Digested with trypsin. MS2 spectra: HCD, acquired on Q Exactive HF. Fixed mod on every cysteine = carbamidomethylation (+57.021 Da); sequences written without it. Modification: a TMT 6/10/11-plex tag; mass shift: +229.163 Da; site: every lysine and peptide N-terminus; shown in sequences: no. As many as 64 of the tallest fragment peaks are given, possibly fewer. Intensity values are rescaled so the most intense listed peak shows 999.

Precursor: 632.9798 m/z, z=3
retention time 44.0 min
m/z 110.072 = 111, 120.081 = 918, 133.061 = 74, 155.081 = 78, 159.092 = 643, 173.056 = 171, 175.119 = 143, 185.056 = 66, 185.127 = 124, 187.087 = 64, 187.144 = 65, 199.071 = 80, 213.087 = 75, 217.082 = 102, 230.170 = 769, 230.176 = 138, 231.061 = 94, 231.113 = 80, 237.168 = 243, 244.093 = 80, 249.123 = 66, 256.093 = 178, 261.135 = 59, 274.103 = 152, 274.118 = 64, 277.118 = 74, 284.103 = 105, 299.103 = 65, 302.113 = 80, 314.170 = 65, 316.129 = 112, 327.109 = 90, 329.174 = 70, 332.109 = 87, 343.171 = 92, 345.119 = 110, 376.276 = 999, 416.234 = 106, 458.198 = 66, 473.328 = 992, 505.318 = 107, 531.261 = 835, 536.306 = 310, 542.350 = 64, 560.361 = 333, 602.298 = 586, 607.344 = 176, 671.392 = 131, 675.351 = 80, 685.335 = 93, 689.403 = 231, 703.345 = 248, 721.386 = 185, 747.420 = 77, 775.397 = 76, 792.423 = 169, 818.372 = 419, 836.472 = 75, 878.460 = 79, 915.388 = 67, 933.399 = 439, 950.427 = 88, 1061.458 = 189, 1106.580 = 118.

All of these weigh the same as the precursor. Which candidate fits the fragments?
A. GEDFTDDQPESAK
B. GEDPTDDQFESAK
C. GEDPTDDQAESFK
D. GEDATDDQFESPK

Selected: D, GEDATDDQFESPK. b and y ion matches: 3 for A, 3 for B, 3 for C and 13 for D.

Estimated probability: 99%
Annotation: 376.276 (y1), 473.328 (y2), 120.081 (Imm-F), 531.261 (b3), 230.170 (tag ion), 602.298 (b4), 933.399 (b7), 818.372 (b6), 560.361 (y3), 703.345 (b5), 237.168 (y2²⁺), 689.403 (y4), 1061.458 (b8), 671.392 (y4-H2O), 416.234 (b2), 217.082 (int. TD), 231.061 (int. DD), 685.335 (b5-H2O), 332.109 (int. TDD), 675.351 (a5), 244.093 (int. DQ), 199.071 (int. TD-H2O), 836.472 (y5), 277.118 (int. FE), 915.388 (b7-H2O), 249.123 (int. FE-CO), 542.350 (y3-H2O)